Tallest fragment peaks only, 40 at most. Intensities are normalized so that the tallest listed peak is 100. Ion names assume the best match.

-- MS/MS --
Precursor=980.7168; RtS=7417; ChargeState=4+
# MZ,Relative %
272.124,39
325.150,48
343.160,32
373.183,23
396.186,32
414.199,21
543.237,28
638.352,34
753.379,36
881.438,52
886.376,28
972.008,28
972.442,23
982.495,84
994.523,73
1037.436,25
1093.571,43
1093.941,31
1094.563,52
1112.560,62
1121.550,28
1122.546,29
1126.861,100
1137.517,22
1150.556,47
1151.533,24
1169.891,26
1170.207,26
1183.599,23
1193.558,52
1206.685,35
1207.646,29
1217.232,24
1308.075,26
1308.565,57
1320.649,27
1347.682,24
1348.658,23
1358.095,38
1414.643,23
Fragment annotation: y6 at 638.352; y7 +D at 753.379; y8 +Q at 881.438; y9 +I at 994.523; y11 +IV at 1206.685; y21(2+) at 1121.550; b3 +EAA at 272.124; b4 +A at 343.160; b5 +A at 414.199; b6 +E at 543.237; b12 at 1193.558; b4-18 at 325.150; b5-18 at 396.186
Call: EAAAAEPPRENGLDEAGPGDETTGQEVIVIQDTGFSVK with a sodium ion in place of a proton (+21.982 Da); the site is not settled
How sure: 40%
Could also be: something unlisted (prob. 60%)

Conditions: The study's record names Homo sapiens and Mus musculus. The peptides result from digestion with trypsin. Data acquired on Q Exactive.